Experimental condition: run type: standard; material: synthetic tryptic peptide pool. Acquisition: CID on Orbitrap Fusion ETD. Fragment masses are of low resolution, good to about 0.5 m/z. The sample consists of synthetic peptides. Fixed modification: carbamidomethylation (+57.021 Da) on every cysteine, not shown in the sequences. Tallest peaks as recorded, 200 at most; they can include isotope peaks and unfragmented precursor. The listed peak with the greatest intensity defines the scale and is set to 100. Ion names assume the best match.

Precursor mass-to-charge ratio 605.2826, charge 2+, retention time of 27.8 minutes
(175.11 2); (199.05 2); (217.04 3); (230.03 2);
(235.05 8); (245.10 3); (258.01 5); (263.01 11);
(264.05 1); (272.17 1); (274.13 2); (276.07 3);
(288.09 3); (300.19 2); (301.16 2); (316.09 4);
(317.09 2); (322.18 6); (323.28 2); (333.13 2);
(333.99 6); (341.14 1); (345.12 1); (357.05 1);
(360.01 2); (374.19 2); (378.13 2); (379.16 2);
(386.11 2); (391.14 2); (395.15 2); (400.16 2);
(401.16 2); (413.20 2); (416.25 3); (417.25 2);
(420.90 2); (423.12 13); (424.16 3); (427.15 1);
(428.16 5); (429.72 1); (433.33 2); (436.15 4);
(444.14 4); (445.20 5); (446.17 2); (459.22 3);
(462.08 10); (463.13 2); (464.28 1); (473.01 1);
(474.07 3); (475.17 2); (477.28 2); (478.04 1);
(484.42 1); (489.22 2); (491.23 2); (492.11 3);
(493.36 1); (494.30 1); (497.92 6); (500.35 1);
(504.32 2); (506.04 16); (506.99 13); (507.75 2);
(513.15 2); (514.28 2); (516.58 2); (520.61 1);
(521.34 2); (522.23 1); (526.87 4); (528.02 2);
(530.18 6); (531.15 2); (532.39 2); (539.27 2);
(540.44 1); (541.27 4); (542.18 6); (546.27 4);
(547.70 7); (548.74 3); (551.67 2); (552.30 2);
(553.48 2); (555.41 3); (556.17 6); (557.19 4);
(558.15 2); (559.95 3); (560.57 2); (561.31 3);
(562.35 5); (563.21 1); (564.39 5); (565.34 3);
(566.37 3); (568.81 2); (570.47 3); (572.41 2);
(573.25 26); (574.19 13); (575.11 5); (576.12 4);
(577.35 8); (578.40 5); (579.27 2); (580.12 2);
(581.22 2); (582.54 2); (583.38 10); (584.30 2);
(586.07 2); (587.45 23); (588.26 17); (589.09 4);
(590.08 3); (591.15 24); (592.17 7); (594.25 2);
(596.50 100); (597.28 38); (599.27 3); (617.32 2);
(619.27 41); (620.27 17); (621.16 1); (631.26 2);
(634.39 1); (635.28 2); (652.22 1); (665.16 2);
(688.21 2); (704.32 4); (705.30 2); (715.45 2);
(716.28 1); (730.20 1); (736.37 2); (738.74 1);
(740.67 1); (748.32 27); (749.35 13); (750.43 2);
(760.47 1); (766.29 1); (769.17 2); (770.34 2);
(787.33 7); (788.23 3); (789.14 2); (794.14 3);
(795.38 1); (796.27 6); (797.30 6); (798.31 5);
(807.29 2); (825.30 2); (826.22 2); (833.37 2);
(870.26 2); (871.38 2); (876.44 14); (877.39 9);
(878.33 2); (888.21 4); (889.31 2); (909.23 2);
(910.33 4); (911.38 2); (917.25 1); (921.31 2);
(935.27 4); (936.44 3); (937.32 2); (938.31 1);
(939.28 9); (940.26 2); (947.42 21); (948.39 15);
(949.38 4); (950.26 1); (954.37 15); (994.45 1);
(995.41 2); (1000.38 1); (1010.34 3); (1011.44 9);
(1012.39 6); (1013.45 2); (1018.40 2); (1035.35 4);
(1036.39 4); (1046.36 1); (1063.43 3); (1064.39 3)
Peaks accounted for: y1 (175.11), y2 (322.18), y3 (423.12), y5 (619.27), y6 (748.32), y7 (876.44), y8 (947.42), b2 (263.01), b3 (333.99), b4 (462.08), b5 (591.15), b7 (787.33), b9 (1035.35), b3-H2O (316.09), b4-H2O (444.14), b8-H2O (870.26), a2 (235.05), precursor-H2O^2 (596.50), y3 iso1 (424.16), b4 iso1 (463.13), b5 iso1 (592.17), y5 iso1 (620.27), y6 iso1 (749.35), b7 iso1 (788.23), y7 iso1 (877.39), y8 iso1 (948.39)
ID: DM(+15.99)AQEPVTFR
Reliability: very strong
Bond coverage: 7 of 9
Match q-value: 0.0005
Order not fixed by the main ion series: D1-M2, P6-V7